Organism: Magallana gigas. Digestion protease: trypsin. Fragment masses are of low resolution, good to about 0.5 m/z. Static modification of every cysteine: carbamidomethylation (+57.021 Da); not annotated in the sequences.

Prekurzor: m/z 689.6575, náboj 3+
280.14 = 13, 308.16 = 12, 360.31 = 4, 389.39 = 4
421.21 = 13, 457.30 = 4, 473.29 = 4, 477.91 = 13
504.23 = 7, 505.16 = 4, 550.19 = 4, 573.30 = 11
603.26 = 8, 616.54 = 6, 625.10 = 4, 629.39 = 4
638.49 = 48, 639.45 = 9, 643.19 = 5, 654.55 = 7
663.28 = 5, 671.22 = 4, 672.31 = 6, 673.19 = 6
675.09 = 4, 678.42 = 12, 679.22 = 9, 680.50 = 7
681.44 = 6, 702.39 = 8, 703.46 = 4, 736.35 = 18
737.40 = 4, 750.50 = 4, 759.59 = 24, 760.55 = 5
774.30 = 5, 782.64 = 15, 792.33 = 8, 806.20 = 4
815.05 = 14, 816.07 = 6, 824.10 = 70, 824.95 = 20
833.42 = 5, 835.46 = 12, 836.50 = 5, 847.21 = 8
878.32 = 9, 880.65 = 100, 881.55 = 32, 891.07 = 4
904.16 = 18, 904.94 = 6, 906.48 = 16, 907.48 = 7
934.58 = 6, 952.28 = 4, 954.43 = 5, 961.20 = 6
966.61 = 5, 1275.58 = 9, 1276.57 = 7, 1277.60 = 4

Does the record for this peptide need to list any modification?
No modification to report.

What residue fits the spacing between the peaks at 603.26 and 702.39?
Observed difference: 99.13. Matching residue: valine (V). Residue mass: 99.07.

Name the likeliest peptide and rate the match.
1. CFIEEIPDETMVVGHYK 99%

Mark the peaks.
a2 (280.14), b2 (308.16), b3 (421.21), y4 (504.23), b4 (550.19), y5 (603.26), y11++ (638.49), y6 (702.39), y6 isotope (703.46), y13++ (759.59), b6-H2O (774.30), b13++ (782.64), b6 (792.33), y14-H2O++ (815.05), y14++ (824.10), y7 (833.42), y15++ (880.65), y8 (934.58), y11 (1275.58), y11 isotope (1276.57)

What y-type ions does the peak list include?
y4, y5, y6, y7, y8, y11, y13, y14 and y15.

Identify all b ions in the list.
b2, b3, b4, b6 and b13.

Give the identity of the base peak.
The signal at m/z 880.65 corresponds to y15++, namely the last 15 residues (IEEIPDETMVVGHYK), charge 2+.

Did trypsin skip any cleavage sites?
No, none.